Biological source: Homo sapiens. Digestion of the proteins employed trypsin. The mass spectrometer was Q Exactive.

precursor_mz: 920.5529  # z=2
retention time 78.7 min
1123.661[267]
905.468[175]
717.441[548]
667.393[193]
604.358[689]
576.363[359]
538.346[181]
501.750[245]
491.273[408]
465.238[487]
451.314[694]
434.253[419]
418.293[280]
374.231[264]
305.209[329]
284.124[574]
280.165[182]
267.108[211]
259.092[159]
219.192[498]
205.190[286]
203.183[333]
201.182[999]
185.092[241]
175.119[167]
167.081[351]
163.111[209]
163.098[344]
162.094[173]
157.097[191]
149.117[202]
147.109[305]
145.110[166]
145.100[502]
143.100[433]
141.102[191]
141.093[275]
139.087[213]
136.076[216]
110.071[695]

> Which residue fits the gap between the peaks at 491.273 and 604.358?
The gap equals 113.085 and corresponds to leucine or isoleucine (L/I), which has a residue mass of 113.084.

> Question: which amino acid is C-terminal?
Lysine, written K.

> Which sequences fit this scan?
[+304.2054]-Q[+0.9840]GLLPVLESFK[+304.2054] - 0.99

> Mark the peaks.
451.314 [y(1)], 1123.661 [y(7)], 434.253 [b(1)], 491.273 [b(2)], 604.358 [b(3)], 717.441 [b(4)], 576.363 [a(3)], 305.209 [tag ion]

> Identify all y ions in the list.
y1 and y7.

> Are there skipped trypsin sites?
Count: 0.